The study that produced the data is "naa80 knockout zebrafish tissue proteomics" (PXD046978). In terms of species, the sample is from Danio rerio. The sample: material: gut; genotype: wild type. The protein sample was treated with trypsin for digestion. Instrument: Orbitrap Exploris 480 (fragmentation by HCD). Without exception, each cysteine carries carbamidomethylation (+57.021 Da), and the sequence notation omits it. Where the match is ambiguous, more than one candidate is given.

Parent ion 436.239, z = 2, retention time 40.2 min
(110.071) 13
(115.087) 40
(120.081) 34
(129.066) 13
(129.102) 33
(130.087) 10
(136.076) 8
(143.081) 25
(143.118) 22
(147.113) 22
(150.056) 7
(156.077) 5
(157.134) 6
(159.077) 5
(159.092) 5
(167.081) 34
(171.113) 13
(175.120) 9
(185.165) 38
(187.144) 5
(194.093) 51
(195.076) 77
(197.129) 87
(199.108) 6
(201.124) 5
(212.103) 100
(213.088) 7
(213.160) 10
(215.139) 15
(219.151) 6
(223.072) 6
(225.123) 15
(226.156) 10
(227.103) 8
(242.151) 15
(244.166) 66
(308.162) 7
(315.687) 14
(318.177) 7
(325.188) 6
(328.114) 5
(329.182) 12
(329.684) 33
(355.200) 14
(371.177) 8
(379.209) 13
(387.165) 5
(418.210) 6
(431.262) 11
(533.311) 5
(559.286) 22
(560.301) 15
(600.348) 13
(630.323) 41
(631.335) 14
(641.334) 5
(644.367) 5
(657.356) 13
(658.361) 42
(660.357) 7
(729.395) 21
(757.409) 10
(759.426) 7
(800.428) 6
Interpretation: AAVAWEPK 0.99
Modified residues: none; Bond coverage: 6 of 7; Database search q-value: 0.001
Ion assignments:
(110.071) 13 unknown
(115.087) 40 a2
(120.081) 34 unknown
(129.066) 13 unknown
(129.102) 33 y1-18
(130.087) 10 y1-17
(136.076) 8 unknown
(143.081) 25 b2
(143.118) 22 unknown
(147.113) 22 y1
(150.056) 7 unknown
(156.077) 5 unknown
(157.134) 6 unknown
(159.077) 5 unknown
(159.092) 5 imm(W)
(167.081) 34 unknown
(171.113) 13 unknown
(175.120) 9 unknown
(185.165) 38 unknown
(187.144) 5 unknown
(194.093) 51 unknown
(195.076) 77 unknown
(197.129) 87 unknown
(199.108) 6 unknown
(201.124) 5 unknown
(212.103) 100 unknown
(213.088) 7 unknown
(213.160) 10 unknown
(215.139) 15 unknown
(219.151) 6 unknown
(223.072) 6 unknown
(225.123) 15 unknown
(226.156) 10 y2-18
(227.103) 8 unknown
(242.151) 15 b3
(244.166) 66 y2
(308.162) 7 unknown
(315.687) 14 unknown
(318.177) 7 unknown
(325.188) 6 unknown
(328.114) 5 unknown
(329.182) 12 unknown
(329.684) 33 unknown
(355.200) 14 y3-18
(371.177) 8 unknown
(379.209) 13 unknown
(387.165) 5 int. AWE
(418.210) 6 unknown
(431.262) 11 unknown
(533.311) 5 unknown
(559.286) 22 y4
(560.301) 15 unknown
(600.348) 13 unknown
(630.323) 41 y5
(631.335) 14 unknown
(641.334) 5 unknown
(644.367) 5 unknown
(657.356) 13 unknown
(658.361) 42 unknown
(660.357) 7 unknown
(729.395) 21 y6
(757.409) 10 unknown
(759.426) 7 unknown
(800.428) 6 y7